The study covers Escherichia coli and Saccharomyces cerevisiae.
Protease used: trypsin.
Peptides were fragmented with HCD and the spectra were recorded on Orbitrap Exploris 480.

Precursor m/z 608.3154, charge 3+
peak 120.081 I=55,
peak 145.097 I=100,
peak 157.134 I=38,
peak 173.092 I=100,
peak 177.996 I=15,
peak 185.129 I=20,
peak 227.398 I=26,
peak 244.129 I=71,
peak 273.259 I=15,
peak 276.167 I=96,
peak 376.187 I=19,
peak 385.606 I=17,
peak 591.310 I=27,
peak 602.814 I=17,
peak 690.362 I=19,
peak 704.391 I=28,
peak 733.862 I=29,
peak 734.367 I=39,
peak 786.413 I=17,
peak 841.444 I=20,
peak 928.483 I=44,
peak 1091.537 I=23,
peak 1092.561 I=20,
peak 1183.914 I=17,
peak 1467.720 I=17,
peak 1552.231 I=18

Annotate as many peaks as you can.
120.08 F immonium | 145.10 a2 | 157.13 internal AI-CO | 173.09 b2 | 185.13 internal AI | 244.13 b3 | 276.17 y2 | 376.19 internal IFD | 591.31 y5 | 602.81 y10++ | 704.39 y6 | 733.86 y12++ | 734.37 y12++ M+1 | 841.44 y7 | 928.48 y8 | 1091.54 y9

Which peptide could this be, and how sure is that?
TAAIFDLYSHLLSDTR
ID confidence: 0.99
Close rivals: none in contention

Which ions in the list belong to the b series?
b2 and b3.